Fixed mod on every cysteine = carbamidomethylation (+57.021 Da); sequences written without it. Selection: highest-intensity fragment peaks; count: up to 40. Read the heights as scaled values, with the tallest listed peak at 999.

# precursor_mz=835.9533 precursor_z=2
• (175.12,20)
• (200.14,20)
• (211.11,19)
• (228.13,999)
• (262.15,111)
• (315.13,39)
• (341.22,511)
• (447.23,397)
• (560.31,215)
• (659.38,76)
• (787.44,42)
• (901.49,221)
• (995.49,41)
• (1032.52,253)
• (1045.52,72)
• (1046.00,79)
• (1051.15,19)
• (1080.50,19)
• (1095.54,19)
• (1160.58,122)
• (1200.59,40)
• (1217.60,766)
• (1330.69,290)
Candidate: LNILGQMNQVIGQSR
Reliability: 99%
PTMs: none
Molecular formula: C70H123N23O22S
Theoretical neutral mass: 1669.8934 Da
Matched intensity: 93%
Bonds covered: 12 of 14
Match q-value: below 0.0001
Protein: Polyribonucleotide nucleotidyltransferase (pnp, Q88DW0)
Protein positions: 532-546
Stretches of unproven order: L1-N2, G12-Q13
Interpreted peaks:
  228.13 b2
  1217.60 y11
  341.22 b3
  447.23 y4
  1330.69 y12
  1032.52 y9
  901.49 y8
  560.31 y5
  1160.58 y10
  262.15 y2
  659.38 y6
  787.44 y7
  175.12 y1
  200.14 a2
  211.11 b2-NH3

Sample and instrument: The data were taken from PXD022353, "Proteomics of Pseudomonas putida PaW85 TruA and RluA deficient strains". The biological material was derived from Pseudomonas putida KT2440. Conditions of this sample: strain: PaW85 (KT2440 isogenic); material: whole cells; genotype: truA deletion; medium: M9 glucose + casamino acids; time: mid-log phase. Proteins were digested with trypsin. Source instrument: LTQ Orbitrap XL.